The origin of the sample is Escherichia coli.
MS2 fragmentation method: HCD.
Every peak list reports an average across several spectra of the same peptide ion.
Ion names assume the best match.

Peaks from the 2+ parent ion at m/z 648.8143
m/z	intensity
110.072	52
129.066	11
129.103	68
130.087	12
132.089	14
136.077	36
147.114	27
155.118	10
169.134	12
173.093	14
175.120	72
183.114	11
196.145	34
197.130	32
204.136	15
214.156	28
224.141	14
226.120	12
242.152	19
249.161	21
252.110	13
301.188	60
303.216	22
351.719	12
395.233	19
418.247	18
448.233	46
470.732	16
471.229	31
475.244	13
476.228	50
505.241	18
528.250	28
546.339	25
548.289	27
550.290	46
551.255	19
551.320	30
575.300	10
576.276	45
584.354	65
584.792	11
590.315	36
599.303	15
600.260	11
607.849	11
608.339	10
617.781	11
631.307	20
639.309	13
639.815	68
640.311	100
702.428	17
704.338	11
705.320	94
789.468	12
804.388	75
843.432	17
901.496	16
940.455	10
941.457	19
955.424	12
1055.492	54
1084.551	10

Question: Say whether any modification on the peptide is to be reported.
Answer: Yes, the following: trioxidation on C5.

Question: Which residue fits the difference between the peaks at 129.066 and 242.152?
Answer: The difference is 113.086, which corresponds to leucine or isoleucine (L/I), residue mass 113.084.

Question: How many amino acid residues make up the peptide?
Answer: Number of residues: 12.

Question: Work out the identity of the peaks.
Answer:
640.311  parent-17^2
129.103  y1-18
639.815  parent-18^2
1055.492  y9
576.276  y10-17^2
214.156  a3
528.250  y9^2
147.114  y1
546.339  y4
303.216  y2
395.233  y7^2
242.152  b3
418.247  y3
702.428  y6
470.732  y8^2
224.141  b3-18
351.719  y6^2
789.468  y7
130.087  y1-17
129.066  b2
584.792  y10^2
940.455  y8

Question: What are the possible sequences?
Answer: GALDC(+47.98)SGVKDRK (very strong)

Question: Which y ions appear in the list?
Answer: y1, y2, y3, y4, y6, y7, y8, y9 and y10.

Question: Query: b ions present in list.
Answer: b2 and b3.

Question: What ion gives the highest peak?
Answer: Peak at m/z 640.311, assigned parent-17^2: the whole peptide after loss of ammonia.